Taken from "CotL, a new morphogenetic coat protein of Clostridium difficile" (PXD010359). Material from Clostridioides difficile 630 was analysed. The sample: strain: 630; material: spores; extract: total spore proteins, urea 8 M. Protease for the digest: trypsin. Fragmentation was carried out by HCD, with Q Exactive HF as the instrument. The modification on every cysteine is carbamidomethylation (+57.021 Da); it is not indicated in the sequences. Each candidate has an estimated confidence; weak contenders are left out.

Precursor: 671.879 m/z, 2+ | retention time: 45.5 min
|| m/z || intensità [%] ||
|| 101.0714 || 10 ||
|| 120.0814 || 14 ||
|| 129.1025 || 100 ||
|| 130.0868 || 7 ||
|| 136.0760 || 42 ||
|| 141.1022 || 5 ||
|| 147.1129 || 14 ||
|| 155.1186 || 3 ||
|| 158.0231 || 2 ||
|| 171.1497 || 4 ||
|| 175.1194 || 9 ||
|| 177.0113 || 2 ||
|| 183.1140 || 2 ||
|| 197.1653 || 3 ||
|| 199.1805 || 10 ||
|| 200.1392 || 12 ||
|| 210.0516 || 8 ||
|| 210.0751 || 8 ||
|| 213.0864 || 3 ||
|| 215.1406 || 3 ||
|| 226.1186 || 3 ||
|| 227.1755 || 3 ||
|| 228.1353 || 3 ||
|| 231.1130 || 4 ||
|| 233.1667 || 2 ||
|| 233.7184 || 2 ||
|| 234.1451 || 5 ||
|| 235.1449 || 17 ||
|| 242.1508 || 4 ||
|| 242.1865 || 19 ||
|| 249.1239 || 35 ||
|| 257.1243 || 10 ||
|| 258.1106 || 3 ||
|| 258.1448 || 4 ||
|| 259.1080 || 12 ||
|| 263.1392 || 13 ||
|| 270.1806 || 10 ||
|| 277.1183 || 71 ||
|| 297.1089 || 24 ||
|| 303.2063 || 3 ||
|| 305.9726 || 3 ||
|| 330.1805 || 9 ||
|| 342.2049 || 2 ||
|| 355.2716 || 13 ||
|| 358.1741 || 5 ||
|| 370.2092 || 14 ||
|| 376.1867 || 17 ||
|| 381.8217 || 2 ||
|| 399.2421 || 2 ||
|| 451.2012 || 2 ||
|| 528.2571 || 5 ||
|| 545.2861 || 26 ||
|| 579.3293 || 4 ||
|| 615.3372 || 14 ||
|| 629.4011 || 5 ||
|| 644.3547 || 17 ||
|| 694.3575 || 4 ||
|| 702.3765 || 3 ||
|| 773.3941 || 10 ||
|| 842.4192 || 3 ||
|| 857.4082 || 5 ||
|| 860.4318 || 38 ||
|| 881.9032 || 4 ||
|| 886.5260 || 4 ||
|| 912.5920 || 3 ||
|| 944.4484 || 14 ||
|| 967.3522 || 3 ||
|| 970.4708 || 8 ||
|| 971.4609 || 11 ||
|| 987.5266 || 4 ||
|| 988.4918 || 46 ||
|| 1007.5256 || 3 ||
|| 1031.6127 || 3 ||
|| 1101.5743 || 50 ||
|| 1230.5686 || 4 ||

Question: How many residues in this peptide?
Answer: It contains 11 residues.

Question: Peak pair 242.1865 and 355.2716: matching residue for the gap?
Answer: It works out to 113.0851, which fits leucine or isoleucine (L/I) (residue mass 113.0841).

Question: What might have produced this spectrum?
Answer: {"IKIQSEVPICR": "99%"}

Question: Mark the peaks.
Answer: 101.07 = imm(Q); 175.12 = y1; 242.19 = b2; 355.27 = b3; 528.26 = y4-NH3; 545.29 = y4; 615.34 = y10 2+; 644.35 = y5; 773.39 = y6; 842.42 = y7-H2O; 860.43 = y7; 970.47 = y8-H2O; 971.46 = y8-NH3; 988.49 = y8; 1101.57 = y9
Probable second peptide in the scan: IGTQSYDYLQR (2+, m/z 672.33): 579.33 = y4; 694.36 = y5; 944.45 = y7; 1230.57 = y10